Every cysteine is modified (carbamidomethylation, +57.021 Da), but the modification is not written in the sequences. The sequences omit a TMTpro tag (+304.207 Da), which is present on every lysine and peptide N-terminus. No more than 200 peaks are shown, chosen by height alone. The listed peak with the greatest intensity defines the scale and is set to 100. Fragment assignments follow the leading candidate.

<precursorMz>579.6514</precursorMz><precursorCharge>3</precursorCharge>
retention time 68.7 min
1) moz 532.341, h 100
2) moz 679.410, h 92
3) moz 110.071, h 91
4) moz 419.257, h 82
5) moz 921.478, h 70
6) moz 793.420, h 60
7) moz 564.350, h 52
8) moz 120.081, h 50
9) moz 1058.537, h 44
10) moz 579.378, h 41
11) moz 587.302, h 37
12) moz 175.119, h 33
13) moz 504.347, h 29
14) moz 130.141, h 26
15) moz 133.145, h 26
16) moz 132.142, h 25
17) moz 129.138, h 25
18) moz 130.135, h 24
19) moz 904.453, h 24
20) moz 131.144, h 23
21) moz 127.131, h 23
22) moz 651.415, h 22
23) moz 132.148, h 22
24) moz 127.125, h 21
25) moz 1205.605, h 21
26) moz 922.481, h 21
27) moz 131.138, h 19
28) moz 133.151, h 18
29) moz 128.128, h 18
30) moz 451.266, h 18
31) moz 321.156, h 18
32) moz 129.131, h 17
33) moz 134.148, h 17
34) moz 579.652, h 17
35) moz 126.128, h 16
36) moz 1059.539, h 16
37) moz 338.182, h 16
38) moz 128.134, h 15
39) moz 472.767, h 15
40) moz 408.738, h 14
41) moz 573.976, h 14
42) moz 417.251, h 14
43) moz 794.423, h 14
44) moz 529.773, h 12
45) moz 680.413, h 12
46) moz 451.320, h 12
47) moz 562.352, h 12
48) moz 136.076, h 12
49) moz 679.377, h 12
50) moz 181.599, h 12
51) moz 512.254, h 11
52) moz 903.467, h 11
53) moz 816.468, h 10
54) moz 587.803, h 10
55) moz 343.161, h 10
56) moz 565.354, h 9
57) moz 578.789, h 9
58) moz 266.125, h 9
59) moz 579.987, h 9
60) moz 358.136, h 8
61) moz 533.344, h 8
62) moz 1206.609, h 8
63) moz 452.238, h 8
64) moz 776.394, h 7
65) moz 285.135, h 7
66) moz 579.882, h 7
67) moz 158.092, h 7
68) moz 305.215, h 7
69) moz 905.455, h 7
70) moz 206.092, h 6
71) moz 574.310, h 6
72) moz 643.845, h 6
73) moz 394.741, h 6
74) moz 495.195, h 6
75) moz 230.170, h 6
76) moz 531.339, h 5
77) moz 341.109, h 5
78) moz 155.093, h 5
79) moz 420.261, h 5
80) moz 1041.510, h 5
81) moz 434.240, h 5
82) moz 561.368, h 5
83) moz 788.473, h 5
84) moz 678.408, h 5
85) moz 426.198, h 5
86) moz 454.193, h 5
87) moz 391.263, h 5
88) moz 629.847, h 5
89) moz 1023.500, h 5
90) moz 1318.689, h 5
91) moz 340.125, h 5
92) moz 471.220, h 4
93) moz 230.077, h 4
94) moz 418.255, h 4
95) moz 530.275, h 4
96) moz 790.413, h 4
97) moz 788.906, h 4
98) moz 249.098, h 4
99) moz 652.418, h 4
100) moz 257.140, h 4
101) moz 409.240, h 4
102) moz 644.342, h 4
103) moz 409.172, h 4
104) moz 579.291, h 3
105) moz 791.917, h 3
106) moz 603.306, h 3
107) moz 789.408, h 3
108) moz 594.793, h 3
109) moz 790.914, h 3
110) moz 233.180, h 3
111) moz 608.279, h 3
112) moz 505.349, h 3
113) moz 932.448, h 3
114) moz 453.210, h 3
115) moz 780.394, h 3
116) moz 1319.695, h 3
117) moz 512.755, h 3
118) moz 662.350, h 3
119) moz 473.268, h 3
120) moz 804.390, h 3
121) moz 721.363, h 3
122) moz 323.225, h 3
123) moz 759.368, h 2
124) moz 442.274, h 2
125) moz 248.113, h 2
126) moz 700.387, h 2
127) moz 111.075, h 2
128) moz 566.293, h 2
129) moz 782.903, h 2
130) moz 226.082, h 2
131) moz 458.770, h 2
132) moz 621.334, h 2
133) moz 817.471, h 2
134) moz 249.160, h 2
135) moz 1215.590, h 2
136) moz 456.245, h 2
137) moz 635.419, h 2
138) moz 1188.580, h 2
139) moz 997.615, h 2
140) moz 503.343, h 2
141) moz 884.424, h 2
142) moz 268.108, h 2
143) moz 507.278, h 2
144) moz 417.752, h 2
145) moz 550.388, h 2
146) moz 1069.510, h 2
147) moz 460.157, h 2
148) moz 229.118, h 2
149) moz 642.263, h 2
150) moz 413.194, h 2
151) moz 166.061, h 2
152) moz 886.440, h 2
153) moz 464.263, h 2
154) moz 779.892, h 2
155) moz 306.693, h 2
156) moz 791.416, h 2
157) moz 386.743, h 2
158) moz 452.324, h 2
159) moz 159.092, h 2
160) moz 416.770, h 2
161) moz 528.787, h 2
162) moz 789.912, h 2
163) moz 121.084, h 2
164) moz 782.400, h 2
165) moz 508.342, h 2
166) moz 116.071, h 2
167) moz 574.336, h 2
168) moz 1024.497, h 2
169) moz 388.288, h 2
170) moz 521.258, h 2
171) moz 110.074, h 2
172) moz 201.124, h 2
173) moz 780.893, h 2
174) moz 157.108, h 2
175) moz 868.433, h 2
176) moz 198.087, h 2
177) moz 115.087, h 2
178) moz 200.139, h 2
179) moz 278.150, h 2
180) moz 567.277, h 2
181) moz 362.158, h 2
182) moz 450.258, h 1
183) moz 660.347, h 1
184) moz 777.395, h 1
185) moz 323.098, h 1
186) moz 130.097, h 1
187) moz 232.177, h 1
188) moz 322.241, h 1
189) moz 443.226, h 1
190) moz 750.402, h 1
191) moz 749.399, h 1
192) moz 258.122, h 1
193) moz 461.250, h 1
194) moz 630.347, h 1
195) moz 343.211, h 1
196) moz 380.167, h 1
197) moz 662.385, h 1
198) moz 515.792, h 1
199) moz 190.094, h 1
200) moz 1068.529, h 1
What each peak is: 175.12: y(1) | 338.18: y(2) | 451.27: y(3) | 564.35: y(4) | 679.38: y(5) | 793.42: y(6) | 921.48: y(7) | 1058.54: y(8) | 529.77: y(8)++ | 1205.61: y(9) | 603.31: y(9)++ | 1318.69: y(10) | 419.26: b(1) | 532.34: b(2) | 679.41: b(3) | 816.47: b(4) | 408.74: b(4)++ | 472.77: b(5)++ | 587.30: b(7)++ | 643.85: b(8)++ | 700.39: b(9)++ | 157.11: y(1)-H2O | 158.09: y(1)-NH3 | 321.16: y(2)-NH3 | 434.24: y(3)-NH3 | 662.35: y(5)-NH3 | 776.39: y(6)-NH3 | 903.47: y(7)-H2O | 904.45: y(7)-NH3 | 452.24: y(7)-H2O++ | 1041.51: y(8)-NH3 | 521.26: y(8)-NH3++ | 1188.58: y(9)-NH3 | 594.79: y(9)-NH3++ | 662.39: b(3)-NH3 | 391.26: a(1) | 504.35: a(2) | 651.42: a(3) | 788.47: a(4) | 573.98: parent-NH3+++ | 579.65: parent+++ | 201.12: internal DI-CO | 229.12: internal DI | 230.08: internal ND | 257.14: internal FH-CO | 266.13: internal HQ | 285.14: internal FH | 343.16: internal NDI | 358.14: internal QND | 380.17: internal HQN | 413.19: internal FHQ | 456.25: internal NDII | 471.22: internal QNDI | 495.20: internal HQND | 110.07: Imm-H | 120.08: Imm-F | 136.08: Imm-Y | 305.22: cleaved tag | 126.13: reporter | 127.13: reporter | 127.13: reporter | 128.13: reporter | 128.13: reporter | 129.13: reporter | 129.14: reporter | 130.14: reporter | 130.14: reporter | 131.14: reporter | 131.14: reporter | 132.14: reporter | 132.15: reporter | 133.15: reporter | 133.15: reporter | 134.15: reporter | 111.08: Imm-H M+1 | 121.08: Imm-F M+1 | 409.24: b(4)++ M+1 | 420.26: b(1) M+1 | 473.27: b(5)++ M+1 | 505.35: a(2) M+1 | 530.28: y(8)++ M+1 | 533.34: b(2) M+1 | 565.35: y(4) M+1 | 574.31: parent-NH3+++ M+1 | 579.99: parent+++ M+1 | 587.80: b(7)++ M+1 | 644.34: b(8)++ M+1 | 652.42: a(3) M+1 | 680.41: b(3) M+1 | 777.40: y(6)-NH3 M+1 | 794.42: y(6) M+1 | 817.47: b(4) M+1 | 905.46: y(7)-NH3 M+1 | 922.48: y(7) M+1 | 1059.54: y(8) M+1 | 1206.61: y(9) M+1 | 1319.70: y(10) M+1
Peptide: NIFHQNDIIYR
Estimated confidence: 99%
Modified residues: only the fixed ones; Formula: C73[13C]7H122N20[15N]2O21; Matched intensity: 82%; Cleavages seen: 10 of 10; Stretches of unproven order: none

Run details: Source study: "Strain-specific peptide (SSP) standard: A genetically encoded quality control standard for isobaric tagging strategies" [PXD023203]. The material is from Mus musculus. Sample conditions: material: liver; mixed channels: liver from 8 mouse strains (129S1/SvImJ, A/J, C57BL/6J, CAST/EiJ, NOD/ShiLtJ, NZO/HlLtJ, PWK/PhJ, WSB/EiJ). The proteins had been digested by trypsin. Measured on Orbitrap Eclipse (HCD).